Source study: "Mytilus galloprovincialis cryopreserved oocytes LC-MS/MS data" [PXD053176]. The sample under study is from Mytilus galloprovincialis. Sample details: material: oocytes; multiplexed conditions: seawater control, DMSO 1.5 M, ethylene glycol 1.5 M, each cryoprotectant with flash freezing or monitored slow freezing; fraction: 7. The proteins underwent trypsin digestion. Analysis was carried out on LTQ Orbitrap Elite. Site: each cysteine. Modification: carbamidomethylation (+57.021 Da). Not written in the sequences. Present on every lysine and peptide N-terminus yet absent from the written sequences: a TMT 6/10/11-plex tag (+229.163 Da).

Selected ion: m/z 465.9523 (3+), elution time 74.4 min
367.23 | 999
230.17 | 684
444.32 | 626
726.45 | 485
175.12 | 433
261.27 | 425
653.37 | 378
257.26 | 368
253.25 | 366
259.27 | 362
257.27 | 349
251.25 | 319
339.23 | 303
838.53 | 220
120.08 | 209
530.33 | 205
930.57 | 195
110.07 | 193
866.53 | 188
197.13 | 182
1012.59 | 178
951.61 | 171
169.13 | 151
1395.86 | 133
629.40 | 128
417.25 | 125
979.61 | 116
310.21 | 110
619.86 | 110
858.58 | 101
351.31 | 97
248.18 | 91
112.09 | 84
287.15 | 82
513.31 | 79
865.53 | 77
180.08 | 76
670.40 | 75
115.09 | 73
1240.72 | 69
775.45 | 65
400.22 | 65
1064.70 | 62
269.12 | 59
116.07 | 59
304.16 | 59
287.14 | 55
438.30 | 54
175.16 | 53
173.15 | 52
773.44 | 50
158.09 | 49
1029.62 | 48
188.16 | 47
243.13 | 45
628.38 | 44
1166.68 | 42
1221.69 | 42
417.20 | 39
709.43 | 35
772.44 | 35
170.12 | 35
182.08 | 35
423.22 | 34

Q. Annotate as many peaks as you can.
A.
ion	m/z
y1	175.12
y2	304.16
y3	417.25
y4	530.33
y5	629.40
y6	726.45
y8	1029.62
b1	367.23
b3	670.40
b5	866.53
b6	979.61
y1-NH3	158.09
y2-NH3	287.14
y3-NH3	400.22
y6-NH3	709.43
y7-NH3	865.53
y8-NH3	1012.59
b3-NH3	653.37
a1	339.23
a5	838.53
a6	951.61
int PV-CO	169.13
int PV	197.13
int LE	243.13
int PVI	310.21
immonium H	110.07
immonium R-NH3	112.09
immonium F	120.08
tag ion	230.17

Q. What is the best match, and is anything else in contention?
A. HFRPVILER, very likely, 90%

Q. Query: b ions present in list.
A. b1, b3, b5 and b6.

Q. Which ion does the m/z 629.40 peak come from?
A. The peak at m/z 629.40 is y5: the last 5 residues (VILER), charge 1+.